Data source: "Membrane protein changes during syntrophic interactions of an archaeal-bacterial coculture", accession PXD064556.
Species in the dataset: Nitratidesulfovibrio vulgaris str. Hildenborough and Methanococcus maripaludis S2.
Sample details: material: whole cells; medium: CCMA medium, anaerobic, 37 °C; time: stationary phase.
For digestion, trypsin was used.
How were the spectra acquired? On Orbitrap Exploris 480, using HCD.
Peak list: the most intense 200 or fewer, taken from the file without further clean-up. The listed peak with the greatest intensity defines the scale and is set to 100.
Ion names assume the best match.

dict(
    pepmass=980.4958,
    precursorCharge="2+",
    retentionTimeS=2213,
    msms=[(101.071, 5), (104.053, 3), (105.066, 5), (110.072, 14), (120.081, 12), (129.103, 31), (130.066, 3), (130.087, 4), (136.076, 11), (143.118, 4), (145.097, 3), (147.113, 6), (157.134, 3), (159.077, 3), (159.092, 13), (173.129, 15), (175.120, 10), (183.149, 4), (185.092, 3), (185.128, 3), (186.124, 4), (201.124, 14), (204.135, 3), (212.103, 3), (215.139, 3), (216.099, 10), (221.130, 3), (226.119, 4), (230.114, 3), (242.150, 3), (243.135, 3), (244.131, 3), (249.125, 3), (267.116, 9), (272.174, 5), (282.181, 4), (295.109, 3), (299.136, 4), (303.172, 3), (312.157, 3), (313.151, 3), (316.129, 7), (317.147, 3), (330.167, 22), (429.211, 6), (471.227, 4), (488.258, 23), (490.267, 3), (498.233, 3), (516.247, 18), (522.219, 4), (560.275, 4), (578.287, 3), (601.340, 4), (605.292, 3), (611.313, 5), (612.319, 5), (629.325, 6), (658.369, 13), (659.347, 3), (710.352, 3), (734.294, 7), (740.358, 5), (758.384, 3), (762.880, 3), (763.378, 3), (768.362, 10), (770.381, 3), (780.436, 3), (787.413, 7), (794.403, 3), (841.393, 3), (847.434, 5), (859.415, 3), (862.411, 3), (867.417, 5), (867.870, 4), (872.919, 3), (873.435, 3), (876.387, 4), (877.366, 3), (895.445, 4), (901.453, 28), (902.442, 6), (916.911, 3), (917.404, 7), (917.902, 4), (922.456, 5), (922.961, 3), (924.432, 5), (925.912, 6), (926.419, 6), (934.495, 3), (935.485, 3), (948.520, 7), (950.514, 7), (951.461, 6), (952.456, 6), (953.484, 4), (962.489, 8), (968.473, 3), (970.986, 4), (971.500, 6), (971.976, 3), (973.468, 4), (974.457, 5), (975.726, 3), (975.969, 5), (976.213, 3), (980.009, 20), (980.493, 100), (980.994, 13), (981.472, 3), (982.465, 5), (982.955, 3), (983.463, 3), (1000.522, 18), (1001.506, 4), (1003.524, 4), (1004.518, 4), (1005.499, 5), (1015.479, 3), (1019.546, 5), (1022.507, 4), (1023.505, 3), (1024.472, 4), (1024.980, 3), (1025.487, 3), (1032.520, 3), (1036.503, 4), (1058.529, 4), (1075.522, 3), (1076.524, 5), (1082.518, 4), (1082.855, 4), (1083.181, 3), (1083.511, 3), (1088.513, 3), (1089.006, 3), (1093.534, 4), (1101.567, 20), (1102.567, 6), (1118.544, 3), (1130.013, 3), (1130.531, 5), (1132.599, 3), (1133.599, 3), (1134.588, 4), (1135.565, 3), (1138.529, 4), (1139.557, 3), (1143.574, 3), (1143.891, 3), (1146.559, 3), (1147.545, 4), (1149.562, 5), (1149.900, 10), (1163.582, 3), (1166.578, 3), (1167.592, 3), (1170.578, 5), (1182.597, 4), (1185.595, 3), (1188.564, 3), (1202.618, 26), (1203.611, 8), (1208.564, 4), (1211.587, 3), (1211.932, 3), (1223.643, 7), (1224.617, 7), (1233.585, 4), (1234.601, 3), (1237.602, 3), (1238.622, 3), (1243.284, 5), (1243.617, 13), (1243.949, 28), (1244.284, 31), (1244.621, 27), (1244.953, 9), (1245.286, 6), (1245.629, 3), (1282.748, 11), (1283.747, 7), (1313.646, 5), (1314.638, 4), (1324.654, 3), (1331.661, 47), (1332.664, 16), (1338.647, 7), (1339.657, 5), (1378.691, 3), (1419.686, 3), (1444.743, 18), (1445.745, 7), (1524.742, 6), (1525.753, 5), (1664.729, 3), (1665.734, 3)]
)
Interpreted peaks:
y(1)+	175.120
y(5)+	488.258
y(6)+	601.340
y(7)+	658.369
y(8)+	787.413
y(9)+	901.453
y(10)+	1000.522
y(11)+	1101.567
y(12)+	1202.618
y(13)+	1331.661
y(14)+	1444.743
b(2)+	201.124
b(3)+	330.167
b(4)+	516.247
b(7)+	859.415
y(8)-NH3+	770.381
y(12)-NH3+	1185.595
y(13)-H2O+	1313.646
b(3)-H2O+	312.157
b(4)-H2O+	498.233
b(6)-H2O+	740.358
a(2)+	173.129
prec-H2O++	971.500
prec-NH3++	971.976
prec++	980.493
imm. Q	101.071
imm. W	159.092
prec++ isotope	980.994
y(11)+ isotope	1102.567
y(12)+ isotope	1203.611
y(13)+ isotope	1332.664
y(14)+ isotope	1445.745
Hits: {"SIEWIETTVNEGIGQGAR": 0.99}
Modified residues: none
Formula: C84H134N24O30
Calculated monoisotopic mass: 1958.9698 Da
Precursor error: +3.7 ppm
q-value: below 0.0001
Source protein: 6-pyruvoyl tetrahydropterin synthase (MMP1250, Q6LXU7)
Residues: 144-161
Species: Methanococcus maripaludis
Observed mass: 1958.977 Da
Probable co-eluting peptide: QSNKDDEFTERGDASAVLTQTVWDGFATSSRVDVGK (4+), giving y(1)+ 147.113, y(2)+ 204.135, b(2)+ 216.099, y(9)+ 948.520, y(10)+ 1019.546, y(12)+ 1223.643, y(14)+ 1524.742